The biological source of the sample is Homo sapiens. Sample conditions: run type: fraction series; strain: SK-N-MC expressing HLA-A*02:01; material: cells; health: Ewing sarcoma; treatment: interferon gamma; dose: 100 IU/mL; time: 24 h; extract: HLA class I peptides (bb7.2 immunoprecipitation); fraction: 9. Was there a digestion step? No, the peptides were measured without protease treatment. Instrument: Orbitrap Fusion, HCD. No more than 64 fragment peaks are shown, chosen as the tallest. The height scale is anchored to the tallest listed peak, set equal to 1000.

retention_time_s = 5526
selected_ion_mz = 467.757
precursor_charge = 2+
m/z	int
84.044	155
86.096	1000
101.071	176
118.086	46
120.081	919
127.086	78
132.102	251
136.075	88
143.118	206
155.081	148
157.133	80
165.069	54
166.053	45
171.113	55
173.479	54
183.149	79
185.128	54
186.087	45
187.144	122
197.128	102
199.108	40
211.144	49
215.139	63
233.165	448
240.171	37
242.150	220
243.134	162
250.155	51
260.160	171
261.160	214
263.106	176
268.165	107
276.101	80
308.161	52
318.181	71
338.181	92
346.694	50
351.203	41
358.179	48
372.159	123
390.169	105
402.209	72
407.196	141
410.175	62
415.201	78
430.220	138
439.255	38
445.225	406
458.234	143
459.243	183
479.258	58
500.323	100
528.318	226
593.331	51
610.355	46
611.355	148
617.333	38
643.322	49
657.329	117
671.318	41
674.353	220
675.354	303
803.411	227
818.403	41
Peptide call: FLGPLM[Oxidation]QL [0.99]
Formula: C44H71N9O11S
Share of listed intensity explained: 72%
Cleavages seen: 5 of 7
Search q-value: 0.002
Protein: CAAX prenyl protease 2 (RCE1, Q9Y256)
Measured neutral mass: 933.499 Da
Order not shown by the fragments: F1-L2, P4-L5
Assigned peaks:
mz,ion
84.044,imm. Q-NH3
86.096,imm. L/I
101.071,imm. Q
120.081,imm. F
127.086,int GP-CO
132.102,y1
143.118,int LG-CO
155.081,int GP
171.113,int LG
183.149,int PL-CO
211.144,int PL
233.165,a2
242.150,y2-H2O
243.134,y2-NH3
260.160,y2
261.160,b2
268.165,int LGP
276.101,int M[Oxidation]Q
318.181,b3
358.179,int PLM[Oxidation]
390.169,y3-NH3
407.196,y3
415.201,int GPLM[Oxidation]
459.243,precursor-NH3++
500.323,a5
528.318,b5
610.355,y6-CH4SO
611.355,b6-CH4SO
617.333,y5
657.329,y6-NH3
674.353,y6
675.354,b6
803.411,b7